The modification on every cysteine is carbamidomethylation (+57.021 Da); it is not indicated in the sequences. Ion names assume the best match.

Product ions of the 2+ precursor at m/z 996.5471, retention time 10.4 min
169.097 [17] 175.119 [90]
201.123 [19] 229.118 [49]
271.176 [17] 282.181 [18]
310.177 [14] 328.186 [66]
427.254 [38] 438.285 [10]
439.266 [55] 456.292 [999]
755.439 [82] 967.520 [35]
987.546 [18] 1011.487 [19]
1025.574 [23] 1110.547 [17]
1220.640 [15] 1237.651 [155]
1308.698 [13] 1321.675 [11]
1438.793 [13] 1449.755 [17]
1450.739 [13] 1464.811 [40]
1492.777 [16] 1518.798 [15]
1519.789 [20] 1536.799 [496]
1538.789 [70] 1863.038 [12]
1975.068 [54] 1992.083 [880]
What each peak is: 175.119 (y1), 456.292 (y4), 967.520 (y9), 1863.038 (y18), 229.118 (b2), 328.186 (b3), 427.254 (b4), 1025.574 (b10), 1237.651 (b12), 1308.698 (b13), 1536.799 (b15), 271.176 (y2-NH3), 439.266 (y4-NH3), 1321.675 (y12-NH3), 1449.755 (y14-NH3), 310.177 (b3-H2O), 1518.798 (b15-H2O), 201.123 (a2), 987.546 (parent-H2O^2+), 1992.083 (parent), 169.097 (int(PA)), 282.181 (int(PAL)), 1519.789 (b15-H2O M+1)
Sequence: EVVVVGATNRPDALDPALR
Estimated probability: 0.99
Other contenders: none in contention
Modifications: none | Formula: C86H146N26O28 | Precursor error: -0.2 ppm | Share of listed intensity explained: 90% | Backbone bonds with an ion: 9 of 18 | Precursor neutral mass: 1991.080 Da | Stretches of unproven order: V5-R10, P11-D12, L14-D15, P16-L18

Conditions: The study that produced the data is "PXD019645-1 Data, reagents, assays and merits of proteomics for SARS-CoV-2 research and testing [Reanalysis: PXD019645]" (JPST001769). Proteins were cut into peptides with trypsin. Measured on Orbitrap Fusion Lumos.